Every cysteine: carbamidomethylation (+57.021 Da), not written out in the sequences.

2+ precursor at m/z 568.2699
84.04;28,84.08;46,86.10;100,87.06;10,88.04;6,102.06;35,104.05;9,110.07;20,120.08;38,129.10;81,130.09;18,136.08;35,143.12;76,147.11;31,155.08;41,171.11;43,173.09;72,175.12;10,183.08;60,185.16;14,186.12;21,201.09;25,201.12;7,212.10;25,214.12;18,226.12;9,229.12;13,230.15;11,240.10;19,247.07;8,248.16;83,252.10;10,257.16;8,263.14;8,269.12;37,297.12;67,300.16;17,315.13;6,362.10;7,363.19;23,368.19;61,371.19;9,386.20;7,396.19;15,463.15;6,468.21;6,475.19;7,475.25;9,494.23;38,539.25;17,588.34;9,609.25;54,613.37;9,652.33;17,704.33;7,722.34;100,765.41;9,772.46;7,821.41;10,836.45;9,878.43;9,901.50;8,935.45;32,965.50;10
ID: EAGGVLDMDTK [very high]
Mods: none
Cleavages seen: 9 of 10
Protein's organism: Roseburia intestinalis
Order not fixed by the main ion series: E1-A2
Ion assignments:
mz,ion
147.11,y1
248.16,y2
363.19,y3
494.23,y4
609.25,y5
722.34,y6
821.41,y7
878.43,y8
935.45,y9
201.09,b2
315.13,b4
129.10,y1-H2O
130.09,y1-NH3
230.15,y2-H2O
704.33,y6-H2O
183.08,b2-H2O
240.10,b3-H2O
297.12,b4-H2O
396.19,b5-H2O
102.06,a1
173.09,a2
201.12,int(LD-CO)
214.12,int(GGV)
229.12,int(LD)
247.07,int(DM)
362.10,int(DMD)
463.15,int(DMDT)
475.19,int(LDMD)
84.04,imm. E-H2O
84.08,imm. K-NH3
86.10,imm. L/I
88.04,imm. D
104.05,imm. M

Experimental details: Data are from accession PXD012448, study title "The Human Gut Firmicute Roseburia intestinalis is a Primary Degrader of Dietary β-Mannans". In terms of species, the sample is from Roseburia intestinalis L1-82. Mid-exponential cultures; bead-beating lysis, TCA precipitation, SDS-PAGE cut into five slices, in-gel tryptic digestion, C18 ZipTip desalting; nanoLC-MS/MS on Q Exactive; MaxQuant label-free quantification. The sample: strain: L1-82; genome: PRJNA30005; medium: YCFA with 0.5% glucose; time: mid-exponential phase. Proteolysis: trypsin. Instrument and fragmentation method: Q Exactive, HCD.